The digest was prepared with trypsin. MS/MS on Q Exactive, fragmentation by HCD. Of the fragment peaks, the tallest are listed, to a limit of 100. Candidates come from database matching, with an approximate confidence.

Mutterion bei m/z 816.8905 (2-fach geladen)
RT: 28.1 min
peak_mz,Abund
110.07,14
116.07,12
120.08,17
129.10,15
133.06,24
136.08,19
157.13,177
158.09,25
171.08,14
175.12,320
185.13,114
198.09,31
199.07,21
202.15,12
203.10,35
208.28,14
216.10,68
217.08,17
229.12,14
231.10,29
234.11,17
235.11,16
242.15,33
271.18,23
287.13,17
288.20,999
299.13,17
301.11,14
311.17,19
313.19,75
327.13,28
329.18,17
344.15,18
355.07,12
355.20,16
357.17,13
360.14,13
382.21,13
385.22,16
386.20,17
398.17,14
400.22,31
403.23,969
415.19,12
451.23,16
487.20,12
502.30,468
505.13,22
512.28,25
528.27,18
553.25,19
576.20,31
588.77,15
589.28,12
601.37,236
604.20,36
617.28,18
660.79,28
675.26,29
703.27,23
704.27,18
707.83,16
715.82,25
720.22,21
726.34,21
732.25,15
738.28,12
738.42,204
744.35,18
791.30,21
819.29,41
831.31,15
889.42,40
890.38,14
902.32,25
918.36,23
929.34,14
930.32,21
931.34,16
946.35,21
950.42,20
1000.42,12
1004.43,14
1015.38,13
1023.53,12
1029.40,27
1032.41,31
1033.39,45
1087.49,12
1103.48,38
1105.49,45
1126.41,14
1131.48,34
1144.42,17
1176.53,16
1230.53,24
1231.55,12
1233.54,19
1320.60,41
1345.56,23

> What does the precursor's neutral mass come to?
The expression (m/z − 1.00728) × 2 evaluates to 1631.766 Da.

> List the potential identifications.
ALQSGASEC(triox)HVVDLR
Reliability: 0.90
Could also be: -

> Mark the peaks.
  110.07 immonium H
  157.13 a2
  158.09 y1-NH3
  175.12 y1
  185.13 b2
  198.09 QS-H2O internal
  199.07 SE-H2O internal
  216.10 QS internal
  217.08 SE internal
  229.12 DL internal
  242.15 LQ internal
  271.18 y2-NH3
  288.20 y2
  311.17 LQS-H2O internal
  313.19 b3
  329.18 LQS internal
  382.21 b4-H2O
  385.22 y3-H2O
  386.20 y3-NH3
  400.22 b4
  403.23 y3
  451.23 HVVD internal
  487.20 C(triox)HVV internal
  502.30 y4
  505.13 SEC(triox)H internal
  528.27 b6
  553.25 y9++
  588.77 y10++
  601.37 y5
  617.28 y11++
  660.79 y12++
  715.82 y13-H2O++
  726.34 b8-H2O
  738.42 y6
  744.35 b8
  889.42 y7
  1015.38 b10-NH3
  1087.49 y9-H2O
  1103.48 a11
  1105.49 y9
  1131.48 b11
  1176.53 y10
  1230.53 b12
  1233.54 y11
  1345.56 b13

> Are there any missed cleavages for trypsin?
It has none.

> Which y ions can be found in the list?
y1, y2, y3, y4, y5, y6, y7, y9, y10, y11 and y12.

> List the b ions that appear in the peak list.
b2, b3, b4, b6, b8, b11, b12 and b13.